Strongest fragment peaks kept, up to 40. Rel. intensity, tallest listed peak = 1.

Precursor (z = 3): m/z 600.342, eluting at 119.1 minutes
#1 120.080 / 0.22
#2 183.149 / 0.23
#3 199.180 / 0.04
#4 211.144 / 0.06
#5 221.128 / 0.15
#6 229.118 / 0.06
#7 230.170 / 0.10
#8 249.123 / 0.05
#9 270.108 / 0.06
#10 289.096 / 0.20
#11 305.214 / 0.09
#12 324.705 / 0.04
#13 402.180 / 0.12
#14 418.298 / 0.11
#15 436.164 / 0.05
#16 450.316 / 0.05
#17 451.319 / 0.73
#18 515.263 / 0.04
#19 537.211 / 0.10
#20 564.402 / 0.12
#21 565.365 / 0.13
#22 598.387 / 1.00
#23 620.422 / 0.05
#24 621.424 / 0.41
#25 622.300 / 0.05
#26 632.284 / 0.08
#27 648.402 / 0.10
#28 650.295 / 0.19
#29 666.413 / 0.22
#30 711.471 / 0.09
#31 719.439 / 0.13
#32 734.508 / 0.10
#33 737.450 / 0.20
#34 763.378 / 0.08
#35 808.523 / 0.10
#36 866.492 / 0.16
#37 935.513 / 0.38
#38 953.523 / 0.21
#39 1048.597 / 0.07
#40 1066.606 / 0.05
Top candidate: TFC(+57.02)QLILDPIFK(+304.21)
ID confidence: 99%
Other candidates: none found
Modified residues: carbamidomethylation on C3 and a TMTpro tag on K12 | Intensity explained: 57% | Backbone bonds with an ion: 8 of 11 | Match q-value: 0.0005 | Organism: Mus musculus | Precursor neutral mass: 1798.004 Da
Matched peaks: F immonium (120.080); PI-CO internal (183.149); PI internal (211.144); a(2) (221.128); LD internal (229.118); b(2) (249.123); C(+57.02)Q internal (289.096); tag ion (305.214); C(+57.02)QL internal (402.180); FC(+57.02)Q internal (436.164); y(1) (451.319); C(+57.02)QLI internal (515.263); b(4) (537.211); y(2) (598.387); a(5) (622.300); b(5)-H2O (632.284); b(5) (650.295); y(3) (711.471); b(6) (763.378); y(4) (808.523)

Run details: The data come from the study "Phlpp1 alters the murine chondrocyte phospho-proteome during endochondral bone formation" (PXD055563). The sample was sourced from Mus musculus. Recorded for this sample: material: chondrocytes; extract: total protein (unenriched); fraction: 11. The peptides result from digestion with trypsin. Instrument of acquisition: Orbitrap Fusion Lumos.